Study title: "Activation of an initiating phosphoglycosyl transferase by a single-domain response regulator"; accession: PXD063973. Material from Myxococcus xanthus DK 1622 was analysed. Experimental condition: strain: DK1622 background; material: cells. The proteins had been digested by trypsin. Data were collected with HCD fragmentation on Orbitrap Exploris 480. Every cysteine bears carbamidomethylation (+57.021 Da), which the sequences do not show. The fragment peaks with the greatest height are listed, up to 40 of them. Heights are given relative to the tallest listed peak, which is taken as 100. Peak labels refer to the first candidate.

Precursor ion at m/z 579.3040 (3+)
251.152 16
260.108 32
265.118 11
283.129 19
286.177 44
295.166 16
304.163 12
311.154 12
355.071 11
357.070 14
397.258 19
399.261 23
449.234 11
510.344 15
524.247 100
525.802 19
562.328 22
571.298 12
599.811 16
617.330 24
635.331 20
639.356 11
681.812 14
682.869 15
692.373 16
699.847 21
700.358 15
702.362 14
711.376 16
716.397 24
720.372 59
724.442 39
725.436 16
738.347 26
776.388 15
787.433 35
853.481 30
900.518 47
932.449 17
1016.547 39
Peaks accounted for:
397.258: y3+ +HLK
510.344: y4+ +I
724.442: y6+ +DV
853.481: y7+ +E
1016.547: y8+ +Y
524.247: b5+
311.154: b6++ +P
720.372: b7+ +V
702.362: b7-H2O+
692.373: a7+
Match: HELSGPVYEDVIHLK - 98%
Chemical formula: C79H122N20O24
Mass error: -2.3 ppm
Explained intensity: 37%
Cleavages seen: 7 of 14
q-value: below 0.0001
Protein's organism: Myxococcus xanthus
Measured neutral mass: 1734.890 Da
Order not shown by the fragments: H1-G5, D10-V11, H13-K15